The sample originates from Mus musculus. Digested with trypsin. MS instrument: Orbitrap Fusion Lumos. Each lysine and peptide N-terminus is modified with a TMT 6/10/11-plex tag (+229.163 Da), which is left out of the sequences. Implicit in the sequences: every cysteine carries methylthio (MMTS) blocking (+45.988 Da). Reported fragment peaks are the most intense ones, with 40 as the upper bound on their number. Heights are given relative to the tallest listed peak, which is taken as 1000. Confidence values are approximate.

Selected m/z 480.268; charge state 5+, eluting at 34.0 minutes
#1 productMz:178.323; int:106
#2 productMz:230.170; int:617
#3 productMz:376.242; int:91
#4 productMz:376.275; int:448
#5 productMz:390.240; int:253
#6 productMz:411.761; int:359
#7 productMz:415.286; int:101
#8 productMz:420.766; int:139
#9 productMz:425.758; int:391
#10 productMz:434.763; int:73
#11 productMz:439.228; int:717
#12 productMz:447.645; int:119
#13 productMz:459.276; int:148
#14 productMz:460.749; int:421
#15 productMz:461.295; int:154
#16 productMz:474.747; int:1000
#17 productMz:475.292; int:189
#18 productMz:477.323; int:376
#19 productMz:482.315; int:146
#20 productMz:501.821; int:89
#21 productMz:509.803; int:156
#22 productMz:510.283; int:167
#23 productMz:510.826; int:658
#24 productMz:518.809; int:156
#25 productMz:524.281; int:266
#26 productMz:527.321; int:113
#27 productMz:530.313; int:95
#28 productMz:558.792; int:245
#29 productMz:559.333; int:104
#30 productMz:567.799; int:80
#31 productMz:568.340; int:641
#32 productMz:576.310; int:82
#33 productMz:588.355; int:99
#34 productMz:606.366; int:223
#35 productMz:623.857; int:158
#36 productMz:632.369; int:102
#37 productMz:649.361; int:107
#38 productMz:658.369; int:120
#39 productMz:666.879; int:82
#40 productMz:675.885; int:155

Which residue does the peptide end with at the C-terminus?
It is lysine (K).

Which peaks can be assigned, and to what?
376.275: y1 +K, 477.323: y2 +T, 606.366: y3 +E, 482.315: y4(2+) +K, 510.826: y5(2+) +G, 568.340: y6(2+) +D, 632.369: y7(2+) +Q, 675.885: y8(2+) +S, 439.228: b5(2+), 474.747: b6(2+) +A, 524.281: b7(2+) +V, 567.799: b8(2+) +S, 588.355: y3-H2O, 501.821: y5-H2O(2+), 559.333: y6-H2O(2+), 623.857: y7-NH3(2+), 666.879: y8-H2O(2+), 390.240: b5-H3PO4(2+), 425.758: b6-H3PO4(2+), 475.292: b7-H3PO4(2+), 518.809: b8-H3PO4(2+), 558.792: b8-H2O(2+), 415.286: internal GK, 530.313: internal DGK, 658.369: internal QDGK, 230.170: tag ion

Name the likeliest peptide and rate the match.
{"S[+79.9663]RPLNAVSQDGKETK": "secure"}

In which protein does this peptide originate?
Y-box-binding protein 3 (Ybx3, Q9JKB3), residues 328 to 342 (not unique: other genes encoding it, 1).

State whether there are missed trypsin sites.
Missed cleavages: 1; C-terminal to K12.

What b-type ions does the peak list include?
b5, b6, b7 and b8.

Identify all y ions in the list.
y1, y2, y3, y4, y5, y6, y7 and y8.